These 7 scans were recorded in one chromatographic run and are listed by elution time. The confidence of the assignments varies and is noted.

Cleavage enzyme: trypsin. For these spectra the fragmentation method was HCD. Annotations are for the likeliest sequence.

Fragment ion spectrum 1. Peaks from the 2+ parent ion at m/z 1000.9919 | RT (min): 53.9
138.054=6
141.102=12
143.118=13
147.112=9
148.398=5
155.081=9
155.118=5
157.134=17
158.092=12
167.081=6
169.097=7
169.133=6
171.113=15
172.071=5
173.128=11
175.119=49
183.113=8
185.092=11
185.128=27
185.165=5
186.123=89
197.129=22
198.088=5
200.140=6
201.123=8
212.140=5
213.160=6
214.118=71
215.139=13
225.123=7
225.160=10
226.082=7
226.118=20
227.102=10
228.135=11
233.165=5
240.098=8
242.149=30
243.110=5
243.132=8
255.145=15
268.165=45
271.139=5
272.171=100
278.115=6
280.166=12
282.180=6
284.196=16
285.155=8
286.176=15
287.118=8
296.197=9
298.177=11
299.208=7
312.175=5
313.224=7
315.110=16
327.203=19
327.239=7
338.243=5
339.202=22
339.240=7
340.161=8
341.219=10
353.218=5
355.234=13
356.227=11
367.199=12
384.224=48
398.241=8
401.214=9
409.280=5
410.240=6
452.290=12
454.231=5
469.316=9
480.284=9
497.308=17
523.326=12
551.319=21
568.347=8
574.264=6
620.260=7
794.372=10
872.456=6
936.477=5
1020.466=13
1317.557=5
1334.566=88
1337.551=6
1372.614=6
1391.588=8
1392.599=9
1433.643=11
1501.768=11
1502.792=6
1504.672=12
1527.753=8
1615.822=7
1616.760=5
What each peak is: 143.118 int(LG-CO) | 155.081 int(PG) | 157.134 int(LA-CO) | 158.092 y1-NH3 | 169.133 int(VP-CO) | 171.113 int(LG) | 175.119 y1 | 185.128 int(LA) | 185.165 int(VL-CO) | 186.123 a2 | 197.129 int(VP) | 213.160 int(VL) | 214.118 b2 | 227.102 int(PE) | 242.149 int(GLA) | 255.145 y2-NH3 | 268.165 int(AVP) | 272.171 y2 | 284.196 int(LGL) | 299.208 a3 | 315.110 int(PGC(+57.02)) | 327.203 b3 | 341.219 int(GLAV) | 355.234 int(LGLA) | 356.227 a4 | 384.224 b4 | 401.214 y3 | 469.316 a5 | 497.308 b5 | 568.347 b6 | 620.260 int(PETYE) | 794.372 y6 | 1020.466 y8 | 1334.566 y11 | 1433.643 y12 | 1504.672 y13
Suggested sequence: (+57.02)-GVLGLAVPGC(+57.02)PETYEEPR
Probability correct: 0.70
Alternatives: none of these - 0.30

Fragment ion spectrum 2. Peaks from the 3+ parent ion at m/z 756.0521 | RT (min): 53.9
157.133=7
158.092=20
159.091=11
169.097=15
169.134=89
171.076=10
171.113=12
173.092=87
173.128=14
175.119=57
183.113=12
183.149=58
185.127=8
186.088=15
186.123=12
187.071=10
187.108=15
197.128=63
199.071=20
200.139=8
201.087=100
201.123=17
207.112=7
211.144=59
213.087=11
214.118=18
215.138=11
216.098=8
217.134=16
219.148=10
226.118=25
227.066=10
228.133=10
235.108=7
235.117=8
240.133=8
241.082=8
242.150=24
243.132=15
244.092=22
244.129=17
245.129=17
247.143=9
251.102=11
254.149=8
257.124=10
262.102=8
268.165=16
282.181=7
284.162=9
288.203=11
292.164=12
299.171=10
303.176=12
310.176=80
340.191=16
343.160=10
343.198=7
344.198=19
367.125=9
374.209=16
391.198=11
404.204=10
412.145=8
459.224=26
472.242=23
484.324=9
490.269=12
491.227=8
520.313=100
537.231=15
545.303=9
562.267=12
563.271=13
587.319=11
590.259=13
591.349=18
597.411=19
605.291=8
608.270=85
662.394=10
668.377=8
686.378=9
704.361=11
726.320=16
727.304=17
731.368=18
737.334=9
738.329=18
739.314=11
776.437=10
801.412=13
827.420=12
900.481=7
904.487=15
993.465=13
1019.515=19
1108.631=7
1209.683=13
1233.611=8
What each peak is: 173.092 a2 | 201.087 b2 | 240.133 int(AAP) | 244.092 int(N(+0.98)GA) | 257.124 int(ANA) | 282.181 int(API) | 292.164 y2-H2O | 310.176 y2 | 343.160 int(VN(+0.98)GA) | 343.198 int(DKV) | 344.198 int(FPV) | 374.209 int(PIY) | 391.198 int(FDK) | 459.224 b8-NH3++ | 490.269 int(VFDK) | 520.313 y4 | 587.319 int(PVFDK) | 591.349 y5 | 776.437 y7 | 904.487 y9 | 1019.515 y10 | 1233.611 y12
Suggested sequence: AEFPVFDKVDVN(+0.98)GANAAPIYK
Probability correct: 0.90
Alternatives: none
Elemental formula: C105H156N24O32
Calculated monoisotopic mass: 2265.1317 Da
Explained intensity: 32%
Order taken from the database: A1-E2, F3-V9, D10-V11, G13-A14, N15-A16, P18-I19, Y20-K21

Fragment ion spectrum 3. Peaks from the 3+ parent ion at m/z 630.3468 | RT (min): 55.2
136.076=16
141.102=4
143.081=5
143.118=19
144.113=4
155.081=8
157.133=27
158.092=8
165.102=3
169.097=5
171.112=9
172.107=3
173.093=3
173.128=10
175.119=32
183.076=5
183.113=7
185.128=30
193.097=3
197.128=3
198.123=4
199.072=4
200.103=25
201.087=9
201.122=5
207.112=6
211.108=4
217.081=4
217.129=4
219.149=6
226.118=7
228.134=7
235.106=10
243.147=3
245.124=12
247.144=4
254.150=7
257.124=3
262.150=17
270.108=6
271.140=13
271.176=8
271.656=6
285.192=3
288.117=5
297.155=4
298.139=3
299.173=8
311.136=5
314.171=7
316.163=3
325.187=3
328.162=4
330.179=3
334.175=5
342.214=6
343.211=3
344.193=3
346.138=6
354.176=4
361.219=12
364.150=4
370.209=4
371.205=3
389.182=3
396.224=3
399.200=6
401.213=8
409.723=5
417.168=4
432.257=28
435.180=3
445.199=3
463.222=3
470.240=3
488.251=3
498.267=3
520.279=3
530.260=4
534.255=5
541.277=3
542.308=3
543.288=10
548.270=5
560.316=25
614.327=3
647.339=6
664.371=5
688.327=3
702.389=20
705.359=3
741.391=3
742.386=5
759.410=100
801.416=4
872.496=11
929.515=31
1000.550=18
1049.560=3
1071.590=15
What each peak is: 143.081 int(AA) | 143.118 int(GI-CO) | 157.133 a2 | 158.092 y1-NH3 | 171.112 int(GI) | 172.107 y3-H2O++ | 173.093 int(AE-CO) | 175.119 y1 | 183.076 int(AE-H2O) | 185.128 b2 | 199.072 int(ES-H2O) | 200.103 int(AQ) | 201.087 int(AE) | 207.112 int(SF-CO) | 217.081 int(ES) | 219.149 int(FV-CO) | 228.134 int(GIG) | 235.106 int(SF) | 243.147 int(K(+43.01)A) | 245.124 y2-NH3 | 247.144 int(FV) | 262.150 y2 | 270.108 int(AES-H2O) | 271.140 int(AAQ) | 271.176 int(VK(+43.01)) | 271.656 y5-H2O++ | 288.117 int(AES) | 299.173 int(QAV) | 314.171 b3 | 316.163 int(SFV-H2O) | 328.162 int(GAAQ) | 334.175 int(SFV) | 342.214 int(VK(+43.01)A) | 343.211 y3-H2O | 344.193 y3-NH3 | 346.138 int(ESF-H2O) | 361.219 y3 | 364.150 int(ESF) | 370.209 int(AQAV) | 371.205 y8-H2O++ | 401.213 b7-NH3++ | 409.723 b7++ | 432.257 y4 | 463.222 int(ESFV) | 520.279 a5 | 530.260 b5-H2O | 542.308 y5-H2O | 543.288 y5-NH3 | 548.270 b5 | 560.316 y5 | 614.327 y6-NH3 | 647.339 b6 | 702.389 y7 | 742.386 y8-NH3 | 759.410 y8 | 801.416 b7-NH3 | 872.496 y9 | 929.515 y10 | 1000.550 y11 | 1071.590 y12
Suggested sequence: IAESFVK(+43.01)AAGIGAAQAVSR
Probability correct: 0.90
Alternatives: none
Elemental formula: C82H137N25O26
Calculated monoisotopic mass: 1888.0167 Da
Explained intensity: 79%
Order taken from the database: I1-A2, S4-F5

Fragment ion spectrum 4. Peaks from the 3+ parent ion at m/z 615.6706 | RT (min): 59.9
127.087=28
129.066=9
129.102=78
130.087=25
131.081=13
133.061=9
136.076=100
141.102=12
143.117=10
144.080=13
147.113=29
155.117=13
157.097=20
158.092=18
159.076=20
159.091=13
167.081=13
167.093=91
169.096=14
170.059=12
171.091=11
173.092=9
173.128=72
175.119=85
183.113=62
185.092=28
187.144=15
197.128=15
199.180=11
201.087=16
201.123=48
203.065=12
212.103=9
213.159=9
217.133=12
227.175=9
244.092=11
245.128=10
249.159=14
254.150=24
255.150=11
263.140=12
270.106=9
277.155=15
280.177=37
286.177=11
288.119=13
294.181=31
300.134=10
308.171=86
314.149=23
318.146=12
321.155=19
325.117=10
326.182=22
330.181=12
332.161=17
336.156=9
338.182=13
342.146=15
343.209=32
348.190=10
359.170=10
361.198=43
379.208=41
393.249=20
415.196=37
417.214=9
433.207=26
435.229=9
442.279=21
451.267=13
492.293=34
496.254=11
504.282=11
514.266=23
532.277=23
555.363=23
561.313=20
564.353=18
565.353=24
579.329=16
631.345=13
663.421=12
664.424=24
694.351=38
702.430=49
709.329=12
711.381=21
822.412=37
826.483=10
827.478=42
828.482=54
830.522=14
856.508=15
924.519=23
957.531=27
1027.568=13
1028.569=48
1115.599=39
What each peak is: 129.102 y1-H2O | 130.087 y1-NH3 | 147.113 y1 | 167.093 a1 | 197.128 y3++ | 277.155 y2-NH3 | 280.177 a2 | 294.181 y2 | 308.171 b2 | 314.149 int(PSF-H2O) | 318.146 int(SFT-H2O) | 330.181 int(FTV-H2O) | 332.161 int(PSF) | 336.156 int(SFT) | 348.190 int(FTV) | 361.198 b3-H2O | 379.208 b3 | 393.249 y3 | 433.207 int(PSFT) | 492.293 b4 | 532.277 int(PSFTV) | 561.313 b5-H2O | 579.329 b5 | 631.345 int(PSFTVV) | 694.351 b6 | 822.412 b7 | 924.519 y8
Suggested sequence: (+57.02)-HLALSDQVPSFTVVFK
Probability correct: 0.45
Alternatives: H(+57.02)LALSDQVPSFTVVFK - 0.30; none of these - 0.25

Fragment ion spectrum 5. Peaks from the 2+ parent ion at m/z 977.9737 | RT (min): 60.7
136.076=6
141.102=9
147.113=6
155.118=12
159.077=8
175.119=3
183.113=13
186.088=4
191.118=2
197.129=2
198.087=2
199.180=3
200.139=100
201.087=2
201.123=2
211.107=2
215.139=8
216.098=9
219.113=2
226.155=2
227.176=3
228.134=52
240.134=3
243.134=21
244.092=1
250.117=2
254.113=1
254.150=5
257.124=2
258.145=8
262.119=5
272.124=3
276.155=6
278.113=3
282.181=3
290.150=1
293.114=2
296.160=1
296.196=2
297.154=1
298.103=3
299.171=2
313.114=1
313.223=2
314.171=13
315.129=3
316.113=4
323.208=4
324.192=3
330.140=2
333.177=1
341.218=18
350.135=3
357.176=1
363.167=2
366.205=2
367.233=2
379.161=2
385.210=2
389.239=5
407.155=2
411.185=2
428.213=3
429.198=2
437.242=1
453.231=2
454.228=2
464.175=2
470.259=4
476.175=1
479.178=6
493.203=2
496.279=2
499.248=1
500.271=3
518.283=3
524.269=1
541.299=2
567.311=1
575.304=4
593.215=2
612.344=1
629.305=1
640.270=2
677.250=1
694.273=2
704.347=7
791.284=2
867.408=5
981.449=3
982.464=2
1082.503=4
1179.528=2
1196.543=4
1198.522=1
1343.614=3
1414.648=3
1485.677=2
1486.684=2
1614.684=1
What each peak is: 136.076 imm Y | 147.113 y1 | 191.118 int(AF-CO) | 198.087 int(NT-H2O) | 199.180 int(IL-CO) | 200.139 a2 | 201.087 int(EA) | 211.107 b2-NH3 | 215.139 int(LE-CO) | 216.098 int(NT) | 219.113 int(AF) | 227.176 int(IL) | 228.134 b2 | 243.134 int(LE) | 250.117 int(NY-CO) | 254.113 int(EAA-H2O) | 258.145 y2-H2O | 262.119 int(FN) | 272.124 int(EAA) | 276.155 y2 | 278.113 int(NY) | 290.150 int(AAF) | 296.160 int(LEA-H2O) | 298.103 int(E(+57.02)E-H2O) | 313.223 a3 | 314.171 int(LEA) | 316.113 int(E(+57.02)E) | 323.208 b3-H2O | 324.192 b3-NH3 | 330.140 int(NTN) | 341.218 b3 | 350.135 int(YE(+57.02)) | 363.167 int(FNT) | 379.161 int(TNY) | 385.210 int(LEAA) | 389.239 y3 | 411.185 int(E(+57.02)EI-H2O) | 429.198 int(E(+57.02)EI) | 453.231 b4-NH3 | 464.175 int(NYE(+57.02)) | 470.259 b4 | 479.178 int(YE(+57.02)E) | 493.203 int(NTNY) | 500.271 y4-H2O | 518.283 y4 | 524.269 b5-NH3 | 541.299 b5 | 704.347 y5 | 867.408 y6 | 981.449 y7 | 1082.503 y8 | 1179.528 y9-NH3 | 1196.543 y9 | 1343.614 y10 | 1414.648 y11 | 1485.677 y12 | 1486.684 y12 iso1
Suggested sequence: NILEAAFNTNYE(+57.02)EIEK
Probability correct: 0.55
Alternatives: NILEAAFNTNYEE(+57.02)IEK - 0.20; none of these - 0.25

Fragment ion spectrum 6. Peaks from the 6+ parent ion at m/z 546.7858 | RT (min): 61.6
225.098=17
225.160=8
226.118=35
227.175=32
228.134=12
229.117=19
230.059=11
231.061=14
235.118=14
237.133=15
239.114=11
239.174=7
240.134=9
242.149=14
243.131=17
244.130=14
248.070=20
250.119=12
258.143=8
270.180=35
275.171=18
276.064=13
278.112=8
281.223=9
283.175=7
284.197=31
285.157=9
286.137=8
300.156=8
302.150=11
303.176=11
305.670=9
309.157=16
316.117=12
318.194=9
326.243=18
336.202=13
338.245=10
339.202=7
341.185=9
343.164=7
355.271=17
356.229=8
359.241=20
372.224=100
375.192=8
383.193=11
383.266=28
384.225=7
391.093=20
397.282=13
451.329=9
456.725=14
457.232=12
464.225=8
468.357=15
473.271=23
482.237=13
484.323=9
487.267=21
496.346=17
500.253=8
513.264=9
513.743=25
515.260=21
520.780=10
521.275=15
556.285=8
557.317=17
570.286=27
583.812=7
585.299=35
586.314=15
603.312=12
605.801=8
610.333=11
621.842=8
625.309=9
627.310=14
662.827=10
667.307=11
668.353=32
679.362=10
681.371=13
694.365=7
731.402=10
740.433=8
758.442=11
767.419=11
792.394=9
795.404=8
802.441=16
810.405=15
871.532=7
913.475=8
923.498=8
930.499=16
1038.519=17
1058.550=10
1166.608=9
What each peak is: 226.118 int(PGA) | 228.134 y5-H2O++ | 258.143 y3-NH3 | 275.171 y3 | 284.197 int(LLG) | 305.670 y6++ | 326.243 b3 | 341.185 y7++ | 372.224 y4 | 391.093 int(C(+57.02)DD) | 397.282 int(LLLG) | 468.357 a5 | 473.271 y5 | 482.237 int(ESHK) | 496.346 b5 | 583.812 y11++ | 610.333 y6 | 681.371 y7 | 792.394 y8-H2O | 810.405 y8 | 923.498 y9 | 930.499 y16++ | 1038.519 y10 | 1166.608 y11
Suggested sequence: VLLLGLSC(+57.02)DDLESHKEWIKDIEAHTPGAK as its M+1 isotope
Probability correct: 0.90
Alternatives: none
Elemental formula: C145H232N38O46S
Calculated monoisotopic mass: 3273.6704 Da
Explained intensity: 31%
Order taken from the database: V1-L3, L4-G5, L6-S13, H14-I18, G27-K29

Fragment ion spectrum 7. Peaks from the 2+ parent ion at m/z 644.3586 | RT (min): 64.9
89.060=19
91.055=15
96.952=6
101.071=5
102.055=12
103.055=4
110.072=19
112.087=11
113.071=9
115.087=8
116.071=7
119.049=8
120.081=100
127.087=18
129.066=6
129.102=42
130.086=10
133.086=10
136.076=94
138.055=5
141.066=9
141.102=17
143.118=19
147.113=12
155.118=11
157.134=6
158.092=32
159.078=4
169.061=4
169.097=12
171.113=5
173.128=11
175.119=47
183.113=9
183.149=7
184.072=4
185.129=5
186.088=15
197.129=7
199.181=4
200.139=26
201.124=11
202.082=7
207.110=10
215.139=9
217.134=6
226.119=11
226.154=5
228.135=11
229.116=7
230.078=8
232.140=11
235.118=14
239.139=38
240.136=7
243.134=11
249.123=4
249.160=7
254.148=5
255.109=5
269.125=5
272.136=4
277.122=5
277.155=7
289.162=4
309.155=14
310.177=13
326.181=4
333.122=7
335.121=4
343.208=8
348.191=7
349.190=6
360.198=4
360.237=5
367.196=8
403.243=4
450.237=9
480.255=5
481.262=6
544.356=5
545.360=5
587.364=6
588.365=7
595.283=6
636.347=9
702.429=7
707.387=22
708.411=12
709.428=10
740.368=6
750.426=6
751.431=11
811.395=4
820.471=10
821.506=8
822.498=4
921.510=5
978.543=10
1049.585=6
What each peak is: 112.087 imm R-NH3 | 136.076 imm Y | 158.092 y1-NH3 | 175.119 y1 | 226.119 int(PAG) | 239.139 b2 | 272.136 y2-NH3 | 289.162 y2 | 310.177 b3 | 348.191 int(IAY) | 349.190 b4-H2O | 360.198 y3 | 367.196 b4 | 450.237 b5-H2O | 481.262 y9-NH3++ | 636.347 y5 | 707.387 y6 | 820.471 y7 | 921.510 y8 | 978.543 y9 | 1049.585 y10
Suggested sequence: (+27.99)-LPAGTIAYLANR
Probability correct: 0.85
Alternatives: none of these - 0.15
Elemental formula: C58H94N16O17
Calculated monoisotopic mass: 1286.6983 Da
Explained intensity: 31%
Order taken from the database: L1-P2, Y8-L9